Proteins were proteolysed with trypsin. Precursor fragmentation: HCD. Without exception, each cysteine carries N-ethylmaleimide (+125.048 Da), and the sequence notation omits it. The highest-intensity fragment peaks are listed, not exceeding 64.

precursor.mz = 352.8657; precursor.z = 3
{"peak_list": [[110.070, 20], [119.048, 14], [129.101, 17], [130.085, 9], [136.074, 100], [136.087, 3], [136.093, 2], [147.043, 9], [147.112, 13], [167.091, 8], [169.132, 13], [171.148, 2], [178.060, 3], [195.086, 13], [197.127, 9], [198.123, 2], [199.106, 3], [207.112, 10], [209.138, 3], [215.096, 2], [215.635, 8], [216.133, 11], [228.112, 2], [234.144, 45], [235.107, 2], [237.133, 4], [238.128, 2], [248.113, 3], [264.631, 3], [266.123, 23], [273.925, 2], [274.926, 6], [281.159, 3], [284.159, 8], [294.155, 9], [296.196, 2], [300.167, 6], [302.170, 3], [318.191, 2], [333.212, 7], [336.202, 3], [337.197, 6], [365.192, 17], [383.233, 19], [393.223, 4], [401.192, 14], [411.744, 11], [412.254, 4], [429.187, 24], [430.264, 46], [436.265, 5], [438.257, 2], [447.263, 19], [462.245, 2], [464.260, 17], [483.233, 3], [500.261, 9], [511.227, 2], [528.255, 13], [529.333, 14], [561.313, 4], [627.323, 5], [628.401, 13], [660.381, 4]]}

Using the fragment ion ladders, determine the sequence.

The precursor at m/z 352.8657, charge 3+, has a neutral mass of 1055.575 Da.

y series, C-terminal residue first, counted from water plus a proton (19.018):
y1 147.112: +128.094 = K
y2 234.144: +87.032 = S
y3 333.212: +99.068 = V
y4 430.264: +97.052 = P
y5 529.333: +99.069 = V
y6 628.401: +99.068 = V
Remainder from the last y ion to MH+: 428.18 = an unassigned stretch

Starting from a proton (1.007), the b series reads from the N-terminus:
b2 235.107: +234.100 = possibly A + Y, or F + S, or H + P
b4 429.187: +194.080 = possibly G + H
b5 528.255: +99.068 = V
b6 627.323: +99.068 = V

Reading, N- to C-terminus: [gap 234.100][gap 194.080]VVPVSK (unresolved stretches are given as masses).

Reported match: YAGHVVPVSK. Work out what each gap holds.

Gap 234.100 -> YA (234.100)
Gap 194.080 -> GH (194.080)
The whole peptide comes to 1055.576 Da, against 1055.575 measured.

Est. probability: 99%
Annotation: 110.07 = immonium H, 129.10 = y1-H2O, 130.09 = y1-NH3, 136.07 = immonium Y, 147.11 = y1, 167.09 = internal-GH-CO, 169.13 = internal-VP-CO, 195.09 = internal-GH, 197.13 = internal-VP, 207.11 = a2, 209.14 = internal-HV-CO, 215.10 = b4 2+, 215.64 = y4 2+, 216.13 = y2-H2O, 234.14 = y2, 235.11 = b2, 237.13 = internal-HV, 264.63 = b5 2+, 266.12 = internal-AGH, 284.16 = internal-PVS, 294.16 = internal-GHV, 296.20 = internal-VVP, 333.21 = y3, 336.20 = internal-HVV, 365.19 = internal-AGHV, 383.23 = y7 2+, 393.22 = internal-GHVV, 401.19 = a4, 411.74 = y8 2+, 412.25 = y4-H2O, 429.19 = b4, 430.26 = y4, 438.26 = y9-H2O 2+, 447.26 = y9 2+, 500.26 = a5, 528.26 = b5, 529.33 = y5, 627.32 = b6, 628.40 = y6